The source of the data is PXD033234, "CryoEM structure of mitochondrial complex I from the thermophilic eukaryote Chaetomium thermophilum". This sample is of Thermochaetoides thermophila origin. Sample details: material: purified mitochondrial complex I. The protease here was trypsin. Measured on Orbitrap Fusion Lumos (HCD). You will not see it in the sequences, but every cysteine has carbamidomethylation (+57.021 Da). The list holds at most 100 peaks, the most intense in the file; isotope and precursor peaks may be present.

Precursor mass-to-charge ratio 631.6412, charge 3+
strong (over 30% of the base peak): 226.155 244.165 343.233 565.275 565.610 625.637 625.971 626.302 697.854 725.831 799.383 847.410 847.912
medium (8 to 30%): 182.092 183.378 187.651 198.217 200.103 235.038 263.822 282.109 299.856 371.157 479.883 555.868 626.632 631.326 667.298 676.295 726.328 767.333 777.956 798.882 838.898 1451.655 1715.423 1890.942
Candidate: QAPSDAAKDQQGTHDVPK (90%)
Modified residues: none
Formula: C78H125N25O30
Bonds covered: 5 of 17
Protein match: MOZ protein represents a chromatin-associated acetyltransferase (CTHT_0027070, G0S6W1)
Location: 102-119
Organism: Chaetomium thermophilum
Measured neutral mass: 1891.902 Da
Interpreted peaks:
182.092	b2-H2O+
200.103	b2+
226.155	y2-H2O+
244.165	y2+
343.233	y3+
371.157	APSD internal
565.275	y16+++
565.610	y16+++ isotope
625.637	precursor-H2O+++
625.971	precursor-NH3+++
626.302	precursor-NH3+++ isotope
626.632	precursor-NH3+++ 2nd isotope
697.854	y13++
767.333	b15-NH3++
798.882	y15++
799.383	y15++ isotope
838.898	y16-NH3++
847.410	y16++
847.912	y16++ isotope